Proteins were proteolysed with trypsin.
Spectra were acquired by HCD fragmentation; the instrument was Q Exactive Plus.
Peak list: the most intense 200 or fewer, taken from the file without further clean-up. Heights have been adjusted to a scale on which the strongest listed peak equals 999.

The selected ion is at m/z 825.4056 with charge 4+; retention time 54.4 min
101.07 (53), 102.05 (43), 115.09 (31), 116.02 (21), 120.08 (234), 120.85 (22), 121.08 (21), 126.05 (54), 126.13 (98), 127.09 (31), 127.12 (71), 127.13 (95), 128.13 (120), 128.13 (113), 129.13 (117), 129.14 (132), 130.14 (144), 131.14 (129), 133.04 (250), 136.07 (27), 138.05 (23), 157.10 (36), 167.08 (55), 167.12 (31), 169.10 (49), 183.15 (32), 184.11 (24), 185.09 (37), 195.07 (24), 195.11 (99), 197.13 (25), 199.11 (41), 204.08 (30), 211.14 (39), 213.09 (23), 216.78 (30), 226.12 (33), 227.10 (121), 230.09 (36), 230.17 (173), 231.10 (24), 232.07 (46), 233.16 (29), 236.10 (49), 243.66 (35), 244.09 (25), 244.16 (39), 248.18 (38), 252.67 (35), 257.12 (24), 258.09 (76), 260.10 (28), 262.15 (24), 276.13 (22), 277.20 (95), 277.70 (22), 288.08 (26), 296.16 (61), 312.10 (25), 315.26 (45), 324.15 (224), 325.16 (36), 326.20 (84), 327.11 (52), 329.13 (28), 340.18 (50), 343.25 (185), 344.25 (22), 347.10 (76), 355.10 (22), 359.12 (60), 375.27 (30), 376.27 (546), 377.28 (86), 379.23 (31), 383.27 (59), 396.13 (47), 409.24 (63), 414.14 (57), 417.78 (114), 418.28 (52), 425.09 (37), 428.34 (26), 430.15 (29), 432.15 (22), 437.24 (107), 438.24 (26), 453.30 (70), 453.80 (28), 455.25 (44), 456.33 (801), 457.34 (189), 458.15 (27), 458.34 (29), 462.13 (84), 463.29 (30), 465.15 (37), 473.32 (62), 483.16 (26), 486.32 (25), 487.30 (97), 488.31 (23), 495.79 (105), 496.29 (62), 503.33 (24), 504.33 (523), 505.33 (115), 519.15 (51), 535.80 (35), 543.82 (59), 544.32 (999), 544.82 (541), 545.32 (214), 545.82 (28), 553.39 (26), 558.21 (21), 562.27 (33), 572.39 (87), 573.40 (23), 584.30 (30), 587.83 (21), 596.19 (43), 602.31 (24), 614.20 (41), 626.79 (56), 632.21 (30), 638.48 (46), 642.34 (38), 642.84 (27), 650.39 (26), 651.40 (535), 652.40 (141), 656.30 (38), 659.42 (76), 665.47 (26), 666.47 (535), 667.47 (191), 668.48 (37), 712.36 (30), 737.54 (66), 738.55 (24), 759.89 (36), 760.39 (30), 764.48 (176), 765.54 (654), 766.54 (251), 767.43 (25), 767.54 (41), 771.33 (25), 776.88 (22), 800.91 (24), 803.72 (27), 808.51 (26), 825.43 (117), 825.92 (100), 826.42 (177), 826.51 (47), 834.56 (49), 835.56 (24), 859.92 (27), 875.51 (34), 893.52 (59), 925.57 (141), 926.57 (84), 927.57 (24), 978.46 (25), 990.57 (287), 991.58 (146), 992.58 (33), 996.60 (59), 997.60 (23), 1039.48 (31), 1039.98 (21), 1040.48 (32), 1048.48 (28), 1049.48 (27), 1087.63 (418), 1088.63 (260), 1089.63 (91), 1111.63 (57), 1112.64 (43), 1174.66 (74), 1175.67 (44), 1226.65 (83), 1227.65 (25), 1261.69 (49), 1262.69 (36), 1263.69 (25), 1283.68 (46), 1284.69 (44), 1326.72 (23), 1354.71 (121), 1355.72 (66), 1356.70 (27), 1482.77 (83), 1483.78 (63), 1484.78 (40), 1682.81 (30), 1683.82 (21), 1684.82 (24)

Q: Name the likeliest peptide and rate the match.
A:
1. [+229.1629]-LIPLVC[+57.0215]ADDGAQMS[+79.9663]PC[+57.0215]SSPPELFQK[+229.1629]: 0.99

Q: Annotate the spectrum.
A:
- immonium Q, 101.07
- immonium E, 102.05
- immonium F, 120.08
- immonium F 13C, 121.08
- reporter ion, 126.13
- reporter ion, 127.12
- reporter ion, 127.13
- reporter ion, 128.13
- reporter ion, 128.13
- reporter ion, 129.13
- reporter ion, 129.14
- reporter ion, 130.14
- reporter ion, 131.14
- immonium C(cam), 133.04
- internal-SP-CO, 157.10
- internal-SP-H2O, 167.08
- internal-PP-CO, 167.12
- internal-IP-CO, 183.15
- internal-SP, 185.09
- internal-PP, 195.11
- internal-PE-CO, 199.11
- internal-C[+57.0215]A-CO, 204.08
- internal-IP, 211.14
- internal-PE, 227.10
- internal-PC[+57.0215]-CO, 230.09
- cleaved tag, 230.17
- internal-C[+57.0215]A, 232.07
- internal-DGA, 244.09
- y2-NH3++, 244.16
- y2++, 252.67
- internal-GAQ, 257.12
- internal-PC[+57.0215], 258.09
- internal-VC[+57.0215], 260.10
- internal-FQ, 276.13
- internal-DDG, 288.08
- a1+, 315.26
- internal-PPE, 324.15
- internal-PPE 13C, 325.16
- y3++, 326.20
- internal-PEL, 340.18
- b1+, 343.25
- b1+ 13C, 344.25
- internal-C[+57.0215]AD, 347.10
- internal-ADDG, 359.12
- y1+, 376.27
- y1+ 13C, 377.28
- internal-S[+79.9663]PC[+57.0215], 425.09
- a2+, 428.34
- internal-PC[+57.0215]SS, 432.15
- internal-PPEL, 437.24
- internal-PPEL 13C, 438.24
- b2+, 456.33
- b2+ 13C, 457.34
- b2+ 13C2, 458.34
- internal-C[+57.0215]ADD, 462.13
- y2-H2O+, 486.32
- y2-NH3+, 487.30
- y2-NH3+ 13C, 488.31
- y6++, 495.79
- y6++ 13C, 496.29
- y2+, 504.33
- y2+ 13C, 505.33
- y7-NH3++, 535.80
- y7++, 544.32
- y7++ 13C, 544.82
- y7++ 13C2, 545.32
- y7++ 13C3, 545.82
- b3+, 553.39
- internal-PPELF, 584.30
- y8++, 587.83
- a4+, 638.48
- y3+, 651.40
- y3+ 13C, 652.40
- internal-PLVC[+57.0215]AD, 656.30
- b4+, 666.47
- b4+ 13C, 667.47
- b4+ 13C2, 668.48
- internal-PPELFQ, 712.36
- a5+, 737.54
- a5+ 13C, 738.55
- y11++, 759.89
- y11++ 13C, 760.39
- y4+, 764.48
- b5+, 765.54
- b5+ 13C, 766.54
- b5+ 13C2, 767.54
- y13-H3PO4++, 859.92
- y5-H2O+, 875.51
- y5+, 893.52
- b6+, 925.57
- b6+ 13C, 926.57
- b6+ 13C2, 927.57
- y6+, 990.57
- y6+ 13C, 991.58
- y6+ 13C2, 992.58
- b7+, 996.60
- b7+ 13C, 997.60
- y7+, 1087.63
- y7+ 13C, 1088.63
- y7+ 13C2, 1089.63
- b8+, 1111.63
- b8+ 13C, 1112.64
- y8+, 1174.66
- y8+ 13C, 1175.67
- b9+, 1226.65
- b9+ 13C, 1227.65
- y9+, 1261.69
- y9+ 13C, 1262.69
- y9+ 13C2, 1263.69
- b10+, 1283.68
- b10+ 13C, 1284.69
- a11+, 1326.72
- b11+, 1354.71
- b11+ 13C, 1355.72
- b12+, 1482.77
- b12+ 13C, 1483.78
- b12+ 13C2, 1484.78

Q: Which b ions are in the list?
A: b1, b2, b3, b4, b5, b6, b7, b8, b9, b10, b11 and b12.

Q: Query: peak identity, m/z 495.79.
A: mz=495.79; ion=y6++; description=the last 6 residues (PELFQK), charge 2+

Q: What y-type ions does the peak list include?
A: y1, y2, y3, y4, y5, y6, y7, y8, y9 and y11.

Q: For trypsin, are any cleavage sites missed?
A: No missed cleavages.